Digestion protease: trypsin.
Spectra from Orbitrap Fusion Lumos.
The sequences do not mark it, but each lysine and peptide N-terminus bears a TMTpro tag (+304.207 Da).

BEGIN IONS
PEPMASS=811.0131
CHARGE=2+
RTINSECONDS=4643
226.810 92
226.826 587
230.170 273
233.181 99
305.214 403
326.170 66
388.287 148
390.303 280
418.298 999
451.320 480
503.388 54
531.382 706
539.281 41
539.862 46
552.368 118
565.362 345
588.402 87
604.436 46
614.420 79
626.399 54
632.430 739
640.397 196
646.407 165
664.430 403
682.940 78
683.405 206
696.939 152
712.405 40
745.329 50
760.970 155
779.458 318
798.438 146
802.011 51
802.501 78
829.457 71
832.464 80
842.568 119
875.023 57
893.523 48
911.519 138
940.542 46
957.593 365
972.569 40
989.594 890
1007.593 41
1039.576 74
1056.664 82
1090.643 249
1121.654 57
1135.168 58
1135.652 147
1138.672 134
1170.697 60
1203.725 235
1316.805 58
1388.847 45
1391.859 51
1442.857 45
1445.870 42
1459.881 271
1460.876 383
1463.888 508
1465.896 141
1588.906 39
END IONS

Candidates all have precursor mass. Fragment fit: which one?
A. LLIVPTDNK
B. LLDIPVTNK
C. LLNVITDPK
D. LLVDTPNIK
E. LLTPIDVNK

Option E.

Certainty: 0.99
Ion assignments:
* 305.21 = cleaved tag
* 326.17 = int PID
* 390.30 = a1+
* 418.30 = b1+
* 451.32 = y1+
* 503.39 = a2+
* 531.38 = b2+
* 539.28 = int PIDVN
* 565.36 = y2+
* 604.44 = a3+
* 614.42 = b3-H2O+
* 632.43 = b3+
* 664.43 = y3+
* 779.46 = y4+
* 802.01 = p-H2O++
* 802.50 = p-NH3++
* 842.57 = b5+
* 957.59 = b6+
* 972.57 = y6-NH3+
* 989.59 = y6+
* 1056.66 = b7+
* 1090.64 = y7+
* 1170.70 = b8+
* 1203.73 = y8+
Probable co-eluting peptide: LLDKSNLQLDMTK, charge 3, m/z 811.15; its peaks: y2+ 552.37, b3+ 646.41, y3+ 683.41, y4+ 798.44, y5+ 911.52, y6+ 1039.58